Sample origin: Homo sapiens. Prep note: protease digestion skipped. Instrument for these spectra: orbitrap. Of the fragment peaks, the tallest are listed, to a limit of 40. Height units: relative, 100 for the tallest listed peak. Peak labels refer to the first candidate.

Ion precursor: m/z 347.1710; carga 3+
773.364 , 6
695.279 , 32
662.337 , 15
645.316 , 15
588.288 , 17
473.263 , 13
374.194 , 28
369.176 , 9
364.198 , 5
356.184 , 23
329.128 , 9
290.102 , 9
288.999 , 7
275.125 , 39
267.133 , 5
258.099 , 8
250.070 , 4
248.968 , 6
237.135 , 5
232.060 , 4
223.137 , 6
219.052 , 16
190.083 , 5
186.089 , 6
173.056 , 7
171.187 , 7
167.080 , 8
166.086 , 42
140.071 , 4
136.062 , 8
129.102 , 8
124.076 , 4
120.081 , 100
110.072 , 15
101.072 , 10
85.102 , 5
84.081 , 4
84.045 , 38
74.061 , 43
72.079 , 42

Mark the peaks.
120.081,immonium F
74.061,immonium T
72.079,immonium V
166.086,y1
275.125,b2
84.045,immonium Q-NH3
374.194,b3
356.184,b3-H2O
588.288,b5
110.072,immonium H
645.316,b6
473.263,b4
101.072,immonium Q
173.056,int(DG)
773.364,b7
186.089,int(GQ)
237.135,b4++
267.133,y2

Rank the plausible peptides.
HHVVDGQTF (prob. 0.99)